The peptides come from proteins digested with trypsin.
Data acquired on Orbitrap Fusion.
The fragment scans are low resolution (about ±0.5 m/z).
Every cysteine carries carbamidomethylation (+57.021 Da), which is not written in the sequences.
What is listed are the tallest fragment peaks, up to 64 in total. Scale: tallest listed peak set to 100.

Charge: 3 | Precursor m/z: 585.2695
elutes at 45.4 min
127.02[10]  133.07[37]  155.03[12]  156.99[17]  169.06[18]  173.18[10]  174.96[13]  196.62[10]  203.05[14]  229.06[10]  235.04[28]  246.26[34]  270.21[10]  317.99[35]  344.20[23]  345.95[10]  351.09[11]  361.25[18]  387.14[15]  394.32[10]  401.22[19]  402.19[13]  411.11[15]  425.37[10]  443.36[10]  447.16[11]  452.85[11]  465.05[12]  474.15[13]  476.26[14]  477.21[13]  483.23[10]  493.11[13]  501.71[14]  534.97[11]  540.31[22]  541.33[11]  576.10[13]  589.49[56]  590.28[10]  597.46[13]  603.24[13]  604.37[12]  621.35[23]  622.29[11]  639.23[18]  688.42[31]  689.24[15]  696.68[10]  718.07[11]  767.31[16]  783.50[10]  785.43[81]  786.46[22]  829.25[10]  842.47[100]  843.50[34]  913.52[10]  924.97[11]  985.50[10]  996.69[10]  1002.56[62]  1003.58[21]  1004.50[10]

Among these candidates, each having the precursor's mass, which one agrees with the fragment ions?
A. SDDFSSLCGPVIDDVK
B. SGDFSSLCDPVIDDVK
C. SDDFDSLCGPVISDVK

It's A: SDDFSSLCGPVIDDVK. Matched b and y ions by option: 14 for A, 7 for B and 5 for C.

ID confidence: 0.99
Peaks accounted for: [(246.26, "y2"), (361.25, "y3"), (476.26, "y4"), (589.49, "y5"), (688.42, "y6"), (785.43, "y7"), (842.47, "y8"), (1002.56, "y9"), (501.71, "y9^2"), (203.05, "b2"), (317.99, "b3"), (639.23, "b6"), (344.20, "y3-NH3"), (985.50, "y9-NH3"), (447.16, "b4-H2O"), (689.24, "y6 M+1"), (786.46, "y7 M+1"), (843.50, "y8 M+1"), (1003.58, "y9 M+1")]